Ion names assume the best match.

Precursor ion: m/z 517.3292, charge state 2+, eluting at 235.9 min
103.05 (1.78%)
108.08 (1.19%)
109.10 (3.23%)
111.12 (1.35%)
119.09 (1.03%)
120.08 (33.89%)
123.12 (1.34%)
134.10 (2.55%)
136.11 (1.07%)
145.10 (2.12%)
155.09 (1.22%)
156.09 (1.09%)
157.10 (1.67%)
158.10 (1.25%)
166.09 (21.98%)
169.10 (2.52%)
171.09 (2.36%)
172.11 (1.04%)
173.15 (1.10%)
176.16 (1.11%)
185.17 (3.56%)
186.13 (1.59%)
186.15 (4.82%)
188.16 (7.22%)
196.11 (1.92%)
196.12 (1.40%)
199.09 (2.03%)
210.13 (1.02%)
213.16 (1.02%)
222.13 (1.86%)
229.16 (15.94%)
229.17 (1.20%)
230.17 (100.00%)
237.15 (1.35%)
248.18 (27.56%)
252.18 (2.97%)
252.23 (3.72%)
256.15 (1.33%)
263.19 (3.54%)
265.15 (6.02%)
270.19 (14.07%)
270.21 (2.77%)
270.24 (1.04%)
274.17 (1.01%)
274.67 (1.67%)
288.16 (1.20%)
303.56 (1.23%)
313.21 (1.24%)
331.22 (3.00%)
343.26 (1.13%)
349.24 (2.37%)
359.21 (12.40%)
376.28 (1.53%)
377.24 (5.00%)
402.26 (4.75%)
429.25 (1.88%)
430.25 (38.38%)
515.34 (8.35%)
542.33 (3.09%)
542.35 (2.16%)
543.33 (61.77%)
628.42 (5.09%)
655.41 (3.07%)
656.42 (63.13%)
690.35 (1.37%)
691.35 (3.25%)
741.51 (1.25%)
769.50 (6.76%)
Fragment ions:
166.09  y1+ +F
265.15  y2+ +V
359.21  b1+ +[TMT6plex]-E
430.25  b2+ +A
543.33  b3+ +I
656.42  b4+ +L
769.50  b5+ +L
331.22  a1+
402.26  a2+
515.34  a3+
628.42  a4+
741.51  a5+
185.17  internal LV-CO
213.16  internal LV
120.08  Imm-F
230.17  intact tag
Proposed sequence: [TMT6plex]-EAILLVF - probable
Chemical formula: C48[13C]4H85N8[15N]O12; Monoisotopic mass: 1032.6422 Da; Error: +1.6 ppm; Share of listed intensity explained: 70%; Bond coverage: 6 of 6; Observed mass: 1032.644 Da; Residues whose order the peaks leave open: none

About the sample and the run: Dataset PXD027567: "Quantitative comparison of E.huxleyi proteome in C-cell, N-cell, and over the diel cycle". Sample from Emiliania huxleyi. Protease used: trypsin. Instrument: Q Exactive HF (fragmentation by HCD).